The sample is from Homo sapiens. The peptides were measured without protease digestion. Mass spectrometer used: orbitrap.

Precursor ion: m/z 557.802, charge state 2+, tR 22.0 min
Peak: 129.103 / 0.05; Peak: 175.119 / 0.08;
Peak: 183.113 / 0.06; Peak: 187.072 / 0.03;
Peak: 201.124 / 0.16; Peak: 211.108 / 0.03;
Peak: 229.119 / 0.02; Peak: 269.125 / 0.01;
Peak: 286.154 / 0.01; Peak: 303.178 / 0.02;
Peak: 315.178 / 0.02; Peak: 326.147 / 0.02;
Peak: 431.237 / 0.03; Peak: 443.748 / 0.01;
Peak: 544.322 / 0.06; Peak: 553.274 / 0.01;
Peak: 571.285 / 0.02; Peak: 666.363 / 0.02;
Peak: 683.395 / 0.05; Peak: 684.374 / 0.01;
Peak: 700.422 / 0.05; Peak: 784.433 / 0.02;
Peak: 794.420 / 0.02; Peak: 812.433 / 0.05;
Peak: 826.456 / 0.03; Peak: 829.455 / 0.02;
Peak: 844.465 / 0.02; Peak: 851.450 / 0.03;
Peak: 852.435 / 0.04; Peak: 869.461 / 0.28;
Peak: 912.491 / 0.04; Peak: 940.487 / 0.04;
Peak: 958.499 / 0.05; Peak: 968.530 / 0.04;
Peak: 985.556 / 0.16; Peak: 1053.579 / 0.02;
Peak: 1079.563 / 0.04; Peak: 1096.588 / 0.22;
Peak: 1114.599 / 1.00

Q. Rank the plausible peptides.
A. EVGERLQQR
Probability correct: 99%

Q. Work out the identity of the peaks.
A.
| m/z | ion |
|---|---|
| 175.12 | y1+ |
| 303.18 | y2+ |
| 431.24 | y3+ |
| 544.32 | y4+ |
| 700.42 | y5+ |
| 443.75 | y7++ |
| 985.56 | y8+ |
| 229.12 | b2+ |
| 571.29 | b5+ |
| 684.37 | b6+ |
| 812.43 | b7+ |
| 940.49 | b8+ |
| 286.15 | y2-NH3+ |
| 683.40 | y5-NH3+ |
| 869.46 | y7-NH3+ |
| 968.53 | y8-NH3+ |
| 211.11 | b2-H2O+ |
| 553.27 | b5-H2O+ |
| 666.36 | b6-H2O+ |
| 794.42 | b7-H2O+ |
| 201.12 | a2+ |
| 784.43 | a7+ |
| 912.49 | a8+ |
| 1114.60 | p+ |
| 187.07 | int GE |

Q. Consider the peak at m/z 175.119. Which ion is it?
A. m/z 175.119, ion y1+, the last residue (R), charge 1+.